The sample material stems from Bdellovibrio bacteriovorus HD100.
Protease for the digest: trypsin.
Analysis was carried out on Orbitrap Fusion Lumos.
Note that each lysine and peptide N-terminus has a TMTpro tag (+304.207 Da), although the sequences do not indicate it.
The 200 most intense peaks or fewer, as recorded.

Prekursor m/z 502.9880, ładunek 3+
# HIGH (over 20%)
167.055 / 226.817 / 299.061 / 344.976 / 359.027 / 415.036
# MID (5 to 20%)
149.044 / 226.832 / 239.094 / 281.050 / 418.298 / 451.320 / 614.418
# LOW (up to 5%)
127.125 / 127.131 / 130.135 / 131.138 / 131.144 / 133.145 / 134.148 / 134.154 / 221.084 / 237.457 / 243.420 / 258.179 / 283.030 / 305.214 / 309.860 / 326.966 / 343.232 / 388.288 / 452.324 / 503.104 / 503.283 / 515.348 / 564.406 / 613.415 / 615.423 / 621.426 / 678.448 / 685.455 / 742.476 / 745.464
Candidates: {"LPVAGSGGLK": "90%"}
Mods: only the fixed ones
Molecular formula: C56[13C]14H121N13[15N]4O18
Theoretical neutral mass: 1505.9427 Da
Precursor mass error: -0.3 ppm
Explained intensity: 22%
Cleavages seen: 9 of 9
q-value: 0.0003
Protein match: Ribosomal RNA large subunit methyltransferase K/L-like methyltransferase domain-containing protein (Bd2362, Q6MKM6)
Protein positions: 329-338
Species: Bdellovibrio bacteriovorus
Order not shown by the fragments: none
Fragment matches: 127.125 -> reporter; 127.131 -> reporter; 130.135 -> reporter; 131.138 -> reporter; 131.144 -> reporter; 133.145 -> reporter; 134.148 -> reporter; 134.154 -> reporter; 305.214 -> whole tag; 418.298 -> b1+; 451.320 -> y1+; 452.324 -> y1+ 13C; 515.348 -> b2+; 564.406 -> y2+; 614.418 -> b3+; 615.423 -> b3+ 13C; 621.426 -> y3+; 678.448 -> y4+; 685.455 -> b4+; 742.476 -> b5+